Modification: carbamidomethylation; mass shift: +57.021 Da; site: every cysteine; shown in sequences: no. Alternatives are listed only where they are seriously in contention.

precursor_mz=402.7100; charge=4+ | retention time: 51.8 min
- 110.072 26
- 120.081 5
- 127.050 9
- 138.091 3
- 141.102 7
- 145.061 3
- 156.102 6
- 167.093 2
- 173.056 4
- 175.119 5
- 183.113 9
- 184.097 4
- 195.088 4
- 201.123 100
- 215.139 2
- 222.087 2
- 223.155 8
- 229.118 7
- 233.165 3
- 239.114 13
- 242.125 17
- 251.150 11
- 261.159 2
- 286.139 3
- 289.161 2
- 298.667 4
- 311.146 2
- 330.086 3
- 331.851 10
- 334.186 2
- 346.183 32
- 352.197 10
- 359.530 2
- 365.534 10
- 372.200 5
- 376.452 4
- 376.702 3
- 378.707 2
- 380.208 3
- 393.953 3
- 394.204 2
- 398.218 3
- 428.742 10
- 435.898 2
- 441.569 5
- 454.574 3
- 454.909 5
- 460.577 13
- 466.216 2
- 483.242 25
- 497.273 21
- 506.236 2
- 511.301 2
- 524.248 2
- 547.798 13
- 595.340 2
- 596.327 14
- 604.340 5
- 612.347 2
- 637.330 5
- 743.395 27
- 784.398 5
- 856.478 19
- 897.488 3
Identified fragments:
* 110.072 = imm(H)
* 120.081 = imm(F)
* 145.061 = int. GN[Deamidated]-CO
* 167.093 = int. HG-CO
* 173.056 = int. GN[Deamidated]
* 175.119 = y1
* 195.088 = int. HG
* 201.123 = a2
* 215.139 = int. LT
* 223.155 = int. HL-CO
* 229.118 = b2
* 233.165 = int. LF-CO
* 239.114 = int. TH
* 242.125 = y4++
* 251.150 = int. HL
* 261.159 = int. LF
* 286.139 = b3
* 289.161 = y2
* 298.667 = y5++
* 331.851 = y8+++
* 334.186 = int. LTH-H2O
* 346.183 = y3
* 352.197 = int. LTH
* 365.534 = y9+++
* 372.200 = y6++
* 398.218 = int. HLF
* 428.742 = y7++
* 441.569 = y11+++
* 460.577 = y12+++
* 466.216 = y4-NH3
* 483.242 = y4
* 497.273 = y8++
* 511.301 = int. HLFL
* 547.798 = y9++
* 596.327 = y5
* 604.340 = y10++
* 743.395 = y6
* 856.478 = y7
Possible identities:
1. DLGN[Deamidated]LTHLFLHGNR, probability 85%
2. DLGNLTHLFLHGNR at M+1, probability 5%
PTMs: deamidation on N4 | Formula: C71H110N22O21 | Intensity explained: 82% | Protein's organism: Homo sapiens | Order not fixed by the main ion series: D1-L2

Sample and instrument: The analysed material came from Homo sapiens. Protease for the digest: trypsin. The technique used to fragment the peptides was HCD.